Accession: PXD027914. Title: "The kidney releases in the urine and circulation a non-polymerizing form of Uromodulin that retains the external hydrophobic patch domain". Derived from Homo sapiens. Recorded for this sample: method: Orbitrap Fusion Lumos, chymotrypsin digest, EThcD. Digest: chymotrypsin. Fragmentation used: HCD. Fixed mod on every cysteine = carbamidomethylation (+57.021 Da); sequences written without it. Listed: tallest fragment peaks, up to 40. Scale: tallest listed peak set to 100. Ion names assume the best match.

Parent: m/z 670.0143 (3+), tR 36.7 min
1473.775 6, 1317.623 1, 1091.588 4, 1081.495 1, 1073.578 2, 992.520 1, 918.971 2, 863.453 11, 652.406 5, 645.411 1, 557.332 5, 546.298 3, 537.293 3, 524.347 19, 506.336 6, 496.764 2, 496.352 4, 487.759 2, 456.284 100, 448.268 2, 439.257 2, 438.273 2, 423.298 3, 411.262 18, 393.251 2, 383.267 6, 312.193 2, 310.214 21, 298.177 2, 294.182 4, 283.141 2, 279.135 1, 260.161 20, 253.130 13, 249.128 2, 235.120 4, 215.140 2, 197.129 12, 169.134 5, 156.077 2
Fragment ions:
y2	253.130
y15 2+	863.453
y2-H2O	235.120
y16-NH3 2+	918.971
y1	156.077
b3	283.141
y9	1081.495
y11	1317.623
Match: GPQPVLVHVKDENDQVPH
Confidence: 0.90
Calculated mass: 2007.0174 Da; Error: +1.8 ppm; Share of listed intensity explained: 12%; Bond coverage: 5 of 17; Protein: Cadherin-16 (CDH16, O75309); Protein positions: 108-125; Taxon: Homo sapiens; Cleavage: one end was not made by the enzyme